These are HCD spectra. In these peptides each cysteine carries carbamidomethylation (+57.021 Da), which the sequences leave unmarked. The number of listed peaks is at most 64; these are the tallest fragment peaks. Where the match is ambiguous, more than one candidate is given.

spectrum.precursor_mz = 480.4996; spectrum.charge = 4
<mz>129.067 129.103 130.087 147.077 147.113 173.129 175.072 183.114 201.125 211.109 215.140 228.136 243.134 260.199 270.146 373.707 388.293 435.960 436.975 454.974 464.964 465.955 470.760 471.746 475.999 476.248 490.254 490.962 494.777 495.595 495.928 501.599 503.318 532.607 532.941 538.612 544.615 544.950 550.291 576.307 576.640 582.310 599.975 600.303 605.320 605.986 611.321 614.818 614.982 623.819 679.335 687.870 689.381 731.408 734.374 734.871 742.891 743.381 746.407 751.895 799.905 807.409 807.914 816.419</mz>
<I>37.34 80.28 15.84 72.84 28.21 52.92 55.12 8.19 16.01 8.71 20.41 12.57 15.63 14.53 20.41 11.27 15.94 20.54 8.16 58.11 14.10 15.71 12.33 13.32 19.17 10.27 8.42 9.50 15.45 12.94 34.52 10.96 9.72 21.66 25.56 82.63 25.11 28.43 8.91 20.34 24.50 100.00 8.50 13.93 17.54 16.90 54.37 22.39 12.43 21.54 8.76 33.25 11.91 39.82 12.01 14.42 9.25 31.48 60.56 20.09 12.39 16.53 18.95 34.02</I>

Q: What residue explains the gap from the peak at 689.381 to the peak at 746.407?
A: Between the peaks lies a gap of 57.026, matching glycine (G), for which the residue mass is 57.021.

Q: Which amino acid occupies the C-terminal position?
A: K = lysine.

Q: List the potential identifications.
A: SSIEQKEENKGGEDKLK
Posterior probability: 0.99
Lower-ranked matches: none close

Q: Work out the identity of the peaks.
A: [(147.113, "y_1 +K"), (260.199, "y_2 +L"), (388.293, "y_3 +K"), (503.318, "y_4 +D"), (689.381, "y_6 +GE"), (746.407, "y_7 +G"), (373.707, "y_7++"), (494.777, "y_9++ +NK"), (623.819, "y_11++ +EE"), (687.870, "y_12++ +K"), (751.895, "y_13++ +Q"), (501.599, "y_13+++"), (816.419, "y_14++ +E"), (544.615, "y_14+++"), (582.310, "y_15+++ +I"), (611.321, "y_16+++ +S"), (175.072, "b_2 +SS"), (129.103, "y_1-H2O"), (130.087, "y_1-NH3"), (550.291, "y_10-H2O++"), (614.818, "y_11-H2O++"), (742.891, "y_13-H2O++"), (743.381, "y_13-NH3++"), (807.409, "y_14-H2O++"), (270.146, "b_3-H2O"), (147.077, "a_2"), (475.999, "parent-H2O++++"), (476.248, "parent-NH3++++"), (173.129, "internal-SI-CO"), (183.114, "internal-SI-H2O"), (201.125, "internal-SI"), (215.140, "internal-IE-CO"), (243.134, "internal-IE"), (544.950, "y_14+++ isotope"), (807.914, "y_14-H2O++ isotope")]